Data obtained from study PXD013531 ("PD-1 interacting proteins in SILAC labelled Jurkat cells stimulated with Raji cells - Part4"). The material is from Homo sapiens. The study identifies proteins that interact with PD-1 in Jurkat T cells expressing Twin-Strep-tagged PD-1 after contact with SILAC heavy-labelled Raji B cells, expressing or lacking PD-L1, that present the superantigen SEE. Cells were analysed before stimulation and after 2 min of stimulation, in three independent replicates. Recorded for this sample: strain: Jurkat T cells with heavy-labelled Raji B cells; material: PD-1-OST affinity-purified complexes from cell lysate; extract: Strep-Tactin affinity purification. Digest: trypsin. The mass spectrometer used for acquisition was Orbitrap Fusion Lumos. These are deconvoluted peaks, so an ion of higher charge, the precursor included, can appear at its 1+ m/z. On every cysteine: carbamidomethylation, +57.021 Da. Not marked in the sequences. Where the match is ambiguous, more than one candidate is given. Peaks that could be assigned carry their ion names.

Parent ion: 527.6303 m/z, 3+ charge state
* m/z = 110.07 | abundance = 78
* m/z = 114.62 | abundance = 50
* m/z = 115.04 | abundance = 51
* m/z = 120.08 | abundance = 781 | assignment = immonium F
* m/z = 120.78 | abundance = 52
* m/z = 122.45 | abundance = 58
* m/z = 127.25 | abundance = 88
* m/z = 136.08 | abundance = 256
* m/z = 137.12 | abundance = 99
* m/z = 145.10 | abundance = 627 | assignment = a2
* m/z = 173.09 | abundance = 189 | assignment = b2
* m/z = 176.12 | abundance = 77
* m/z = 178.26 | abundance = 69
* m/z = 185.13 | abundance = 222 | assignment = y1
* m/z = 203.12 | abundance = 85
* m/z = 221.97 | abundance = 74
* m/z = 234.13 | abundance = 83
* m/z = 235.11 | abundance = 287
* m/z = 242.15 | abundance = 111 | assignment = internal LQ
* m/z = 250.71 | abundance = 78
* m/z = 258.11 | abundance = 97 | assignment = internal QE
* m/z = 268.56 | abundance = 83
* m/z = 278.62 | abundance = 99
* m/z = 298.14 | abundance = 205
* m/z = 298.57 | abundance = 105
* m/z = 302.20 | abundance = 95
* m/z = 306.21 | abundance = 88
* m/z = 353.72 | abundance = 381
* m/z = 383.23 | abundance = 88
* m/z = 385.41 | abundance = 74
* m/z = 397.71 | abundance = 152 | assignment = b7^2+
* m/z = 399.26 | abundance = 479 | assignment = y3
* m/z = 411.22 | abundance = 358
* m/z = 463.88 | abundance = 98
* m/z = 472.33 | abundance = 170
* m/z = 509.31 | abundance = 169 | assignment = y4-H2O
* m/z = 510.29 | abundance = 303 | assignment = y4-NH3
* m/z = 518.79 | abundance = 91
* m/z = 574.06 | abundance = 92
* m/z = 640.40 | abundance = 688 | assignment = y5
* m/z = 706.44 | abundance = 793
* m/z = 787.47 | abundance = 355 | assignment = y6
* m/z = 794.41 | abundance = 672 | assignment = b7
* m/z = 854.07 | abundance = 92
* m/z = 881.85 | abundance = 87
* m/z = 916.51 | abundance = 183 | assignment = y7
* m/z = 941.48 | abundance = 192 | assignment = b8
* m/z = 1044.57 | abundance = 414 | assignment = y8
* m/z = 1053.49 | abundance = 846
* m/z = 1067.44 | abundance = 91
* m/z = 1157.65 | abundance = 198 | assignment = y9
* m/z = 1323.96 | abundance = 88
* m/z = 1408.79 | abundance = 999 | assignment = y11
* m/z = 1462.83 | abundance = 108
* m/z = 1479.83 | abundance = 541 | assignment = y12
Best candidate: TADK[Label:13C(6)15N(2)]LQEFLQTLR[Label:13C(6)15N(4)]
Chance of being right: 99%
Close rivals: n/a
Mods: a heavy SILAC label on K4 and a heavy SILAC label on R13
Formula: C57[13C]12H115N13[15N]6O22
Theoretical neutral mass: 1579.8689 Da
Share of listed intensity explained: 57%
Bonds covered: 9 of 12
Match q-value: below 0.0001
Source protein: Fanconi anemia group I protein (FANCI, Q9NVI1)
Taxon: Homo sapiens
Observed mass: 1579.869 Da
Residues whose order the peaks leave open: D3-K4, L9-Q10, T11-L12